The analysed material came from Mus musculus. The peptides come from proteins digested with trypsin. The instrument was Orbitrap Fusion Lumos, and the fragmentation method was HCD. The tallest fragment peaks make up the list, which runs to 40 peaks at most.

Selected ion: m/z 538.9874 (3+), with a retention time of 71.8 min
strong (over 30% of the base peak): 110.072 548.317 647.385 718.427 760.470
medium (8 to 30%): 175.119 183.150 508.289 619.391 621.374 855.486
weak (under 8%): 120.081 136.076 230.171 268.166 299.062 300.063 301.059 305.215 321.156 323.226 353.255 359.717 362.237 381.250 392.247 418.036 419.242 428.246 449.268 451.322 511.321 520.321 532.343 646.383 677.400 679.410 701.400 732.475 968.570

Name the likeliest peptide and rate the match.
1. (tmtpro)-GWVIHPLGLYR (99%)

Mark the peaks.
110.072 immonium H
136.076 immonium Y
175.119 y_1
268.166 int. PLG
305.215 cleaved tag
321.156 y_2-NH3
359.717 y_6²⁺
362.237 b_1
381.250 int. PLGL
428.246 y_7²⁺
449.268 b_5²⁺
508.289 y_4
520.321 a_2
548.317 b_2
619.391 a_3
621.374 y_5
647.385 b_3
701.400 y_6-NH3
718.427 y_6
732.475 a_4
760.470 b_4
855.486 y_7
968.570 y_8

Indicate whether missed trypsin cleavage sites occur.
Zero.

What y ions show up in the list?
y1, y4, y5, y6, y7 and y8.

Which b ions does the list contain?
b1, b2, b3, b4 and b5.